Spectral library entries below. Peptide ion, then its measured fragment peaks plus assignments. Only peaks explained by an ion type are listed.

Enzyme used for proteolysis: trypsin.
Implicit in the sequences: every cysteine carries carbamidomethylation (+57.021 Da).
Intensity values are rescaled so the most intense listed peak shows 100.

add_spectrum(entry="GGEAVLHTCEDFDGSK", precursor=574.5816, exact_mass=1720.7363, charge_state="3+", Mz=[1664.7019, 1607.6881, 1590.6880, 1478.6487, 1460.6451, 1407.6075, 1389.6049, 1308.5441, 1298.5261, 1058.4044, 957.3591, 804.3494, 797.3283, 795.3463, 668.2869, 645.7697, 598.2323, 589.7253, 589.2256, 553.2565, 536.5645, 421.2502, 414.1913, 406.1870, 386.1980, 323.6651, 315.1250, 291.1628, 244.0918], intensity=[4, 26, 10, 100, 8, 53, 7, 59, 2, 7, 6, 14, 6, 6, 9, 6, 24, 5, 1, 7, 2, 2, 6, 3, 3, 1, 5, 5, 3], label=["y(15)", "y(14)", "y(14)-NH3", "y(13)", "y(13)-H2O", "y(12)", "y(12)-H2O", "y(11)", "b(12)-H2O", "y(9)", "y(8)", "y(14)++", "y(7)", "y(14)-H2O++", "y(6)", "y(11)-H2O++", "y(10)++", "y(10)-NH3++", "y(10)-H2O++", "y(5)", "y(14)+++", "int. AVLH", "b(5)", "y(4)", "a(5)", "b(7)-H2O++", "b(4)", "y(3)", "b(3)"])
Match confidence: near certain, 99%